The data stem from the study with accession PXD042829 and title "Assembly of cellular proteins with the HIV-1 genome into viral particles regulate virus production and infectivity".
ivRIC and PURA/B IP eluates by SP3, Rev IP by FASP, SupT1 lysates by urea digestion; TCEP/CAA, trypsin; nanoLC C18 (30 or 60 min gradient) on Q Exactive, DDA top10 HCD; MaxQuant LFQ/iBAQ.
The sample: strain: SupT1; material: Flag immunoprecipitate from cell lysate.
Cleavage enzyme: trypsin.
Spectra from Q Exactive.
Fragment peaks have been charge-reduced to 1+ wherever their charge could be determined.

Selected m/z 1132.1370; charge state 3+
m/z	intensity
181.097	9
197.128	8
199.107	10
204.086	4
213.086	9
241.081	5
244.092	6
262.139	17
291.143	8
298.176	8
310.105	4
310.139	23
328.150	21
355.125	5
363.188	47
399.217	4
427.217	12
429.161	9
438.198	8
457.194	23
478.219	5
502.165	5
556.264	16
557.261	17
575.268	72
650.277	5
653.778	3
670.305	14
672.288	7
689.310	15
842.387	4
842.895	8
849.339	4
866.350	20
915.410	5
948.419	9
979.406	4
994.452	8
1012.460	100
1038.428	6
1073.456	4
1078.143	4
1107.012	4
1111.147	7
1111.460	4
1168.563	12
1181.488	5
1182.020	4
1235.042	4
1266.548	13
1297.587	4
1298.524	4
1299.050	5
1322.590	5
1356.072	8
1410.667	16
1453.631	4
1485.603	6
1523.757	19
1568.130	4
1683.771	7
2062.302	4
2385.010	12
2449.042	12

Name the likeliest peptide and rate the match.
VPTEENEM[Oxidation]SSEADM[Oxidation]EC[Carbamidomethyl]LNQRPPENPDTDK
Conf.: 99%
Alternatives: n/a

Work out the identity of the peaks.
int(PT-H2O): 181.097
b2: 197.128
int(PT): 199.107
int(PD): 213.086
int(EN): 244.092
y2: 262.139
b3: 298.176
int(PTE-H2O): 310.139
int(PTE): 328.150
y3: 363.188
b4: 427.217
int(PDTD): 429.161
int(PPEN): 438.198
int(PTEE): 457.194
y4: 478.219
b5: 556.264
y5-H2O: 557.261
y5: 575.268
int(PPENPD): 650.277
b6: 670.305
y6-NH3: 672.288
y6: 689.310
y14^2: 842.387
y8: 915.410
y9-H2O: 994.452
y9: 1012.460
y18^2: 1073.456
y10: 1168.563
y20^2: 1181.488
y22^2: 1298.524
y12: 1410.667
y13: 1523.757
y14: 1683.771
y21: 2449.042

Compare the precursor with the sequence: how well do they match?
The calculated m/z is 1132.1379, so the error is -0.8 ppm.

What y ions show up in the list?
y2, y3, y4, y5, y6, y8, y9, y10, y12, y13, y14, y18, y20, y21 and y22.

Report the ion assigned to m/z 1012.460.
It is y9 at m/z 1012.460: the last 9 residues (PPENPDTDK), charge 1+.

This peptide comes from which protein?
Heat shock protein 105 kDa (HSPH1, Q92598), residues 501 to 529.